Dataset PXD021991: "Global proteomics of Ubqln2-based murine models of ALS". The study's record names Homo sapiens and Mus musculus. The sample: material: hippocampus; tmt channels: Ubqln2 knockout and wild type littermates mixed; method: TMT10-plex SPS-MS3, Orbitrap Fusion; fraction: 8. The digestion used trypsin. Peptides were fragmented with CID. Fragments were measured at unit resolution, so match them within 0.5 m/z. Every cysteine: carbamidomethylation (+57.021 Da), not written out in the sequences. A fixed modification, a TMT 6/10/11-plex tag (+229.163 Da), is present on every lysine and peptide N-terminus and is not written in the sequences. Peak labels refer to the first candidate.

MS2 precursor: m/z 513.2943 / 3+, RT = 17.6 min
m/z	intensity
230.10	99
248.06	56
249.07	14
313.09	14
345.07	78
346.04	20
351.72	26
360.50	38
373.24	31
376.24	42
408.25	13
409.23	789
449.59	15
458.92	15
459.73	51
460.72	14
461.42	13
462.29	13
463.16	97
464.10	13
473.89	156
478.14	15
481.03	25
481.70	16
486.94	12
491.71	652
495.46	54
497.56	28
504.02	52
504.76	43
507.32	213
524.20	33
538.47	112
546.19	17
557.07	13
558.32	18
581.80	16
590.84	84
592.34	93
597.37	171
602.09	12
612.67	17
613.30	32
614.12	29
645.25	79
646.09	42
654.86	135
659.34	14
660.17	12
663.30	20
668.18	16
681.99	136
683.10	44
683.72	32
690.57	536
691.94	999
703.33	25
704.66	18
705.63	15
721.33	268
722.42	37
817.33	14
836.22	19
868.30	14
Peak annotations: 376.24 -> y1 +K, 463.16 -> y2 +S, 592.34 -> y3 +E, 721.33 -> y4 +E, 597.37 -> y6^2+ +KD, 345.07 -> b1 +D, 351.72 -> b2^2+ +K, 409.23 -> b3^2+ +D, 473.89 -> b4^2+ +E, 538.47 -> b5^2+ +E, 703.33 -> y4-H2O, 507.32 -> p-H2O^3+, 464.10 -> y2 13C, 722.42 -> y4 13C
First choice: DKDEESK
Confidence: 0.99
Next best: none
Mods: only the fixed ones | Theoretical neutral mass: 1536.8604 Da | Precursor mass error: +0.4 ppm | From protein: SWI/SNF-related matrix-associated actin-dependent regulator of chromatin subfamily A member 4 (Smarca4, Q3TKT4) | Residues: 1399-1405 | Measured neutral mass: 1536.861 Da | Residues whose order the peaks leave open: none